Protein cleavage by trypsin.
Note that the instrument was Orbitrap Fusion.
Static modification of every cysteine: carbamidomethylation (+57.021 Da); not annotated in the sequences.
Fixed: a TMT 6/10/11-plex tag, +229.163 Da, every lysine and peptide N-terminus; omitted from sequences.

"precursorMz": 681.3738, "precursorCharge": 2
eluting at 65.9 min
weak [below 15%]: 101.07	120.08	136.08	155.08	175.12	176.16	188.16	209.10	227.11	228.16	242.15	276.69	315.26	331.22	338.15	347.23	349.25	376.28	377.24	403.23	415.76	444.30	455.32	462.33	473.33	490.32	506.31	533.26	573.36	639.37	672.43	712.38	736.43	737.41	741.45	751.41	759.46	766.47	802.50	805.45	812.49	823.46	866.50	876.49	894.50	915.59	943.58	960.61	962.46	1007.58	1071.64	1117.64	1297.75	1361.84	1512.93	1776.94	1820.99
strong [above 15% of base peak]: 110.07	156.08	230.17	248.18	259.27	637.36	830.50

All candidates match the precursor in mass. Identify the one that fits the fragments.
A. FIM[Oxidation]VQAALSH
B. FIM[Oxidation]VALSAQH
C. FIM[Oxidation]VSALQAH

C.

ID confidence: 0.99
Marked peaks: 230.17 = tag ion, 156.08 = y1+, 110.07 = immonium H, 830.50 = b6-CH4SO+, 637.36 = b3+, 759.46 = b5-CH4SO+, 490.32 = b2+, 894.50 = b6+, 227.11 = y2+, 943.58 = b7-CH4SO+, 573.36 = b3-CH4SO+, 377.24 = b1+, 120.08 = immonium F, 1071.64 = b8-CH4SO+, 462.33 = a2+, 349.25 = a1+, 823.46 = b5+, 672.43 = b4-CH4SO+, 1007.58 = b7+, 209.10 = y2-H2O+, 876.49 = b6-H2O+, 338.15 = y3-NH3+, 736.43 = b4+, 805.45 = b5-H2O+, 101.07 = immonium Q, 1117.64 = b8-H2O+, 866.50 = a6+